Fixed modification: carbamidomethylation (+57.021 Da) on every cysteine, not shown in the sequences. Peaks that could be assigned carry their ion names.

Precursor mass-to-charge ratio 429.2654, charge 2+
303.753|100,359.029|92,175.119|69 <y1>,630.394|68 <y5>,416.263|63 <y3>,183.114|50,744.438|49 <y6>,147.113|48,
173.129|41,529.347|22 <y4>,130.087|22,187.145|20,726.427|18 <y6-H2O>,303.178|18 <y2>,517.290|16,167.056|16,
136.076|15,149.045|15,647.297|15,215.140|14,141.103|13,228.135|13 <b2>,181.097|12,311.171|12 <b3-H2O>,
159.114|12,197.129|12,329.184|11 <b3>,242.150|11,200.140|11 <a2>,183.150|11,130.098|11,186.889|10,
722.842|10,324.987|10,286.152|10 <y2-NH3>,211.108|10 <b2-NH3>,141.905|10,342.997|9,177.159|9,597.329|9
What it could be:
1. LNTLLQR (prob. 0.99)
Chemical formula: C37H68N12O11 | Calculated monoisotopic mass: 856.5131 Da | Precursor error: +3.7 ppm | Share of listed intensity explained: 38% | Backbone bonds with an ion: 6 of 6 | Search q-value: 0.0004 | Neutral mass: 856.516 Da | Order not shown by the fragments: none

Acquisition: The specimen is from Equus caballus. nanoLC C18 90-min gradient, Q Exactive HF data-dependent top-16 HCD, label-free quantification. Experimental condition: material: dental pulp of cheek tooth; extract: guanidine hydrochloride extract. The sample was digested using trypsin. Analysis was carried out on Q Exactive HF.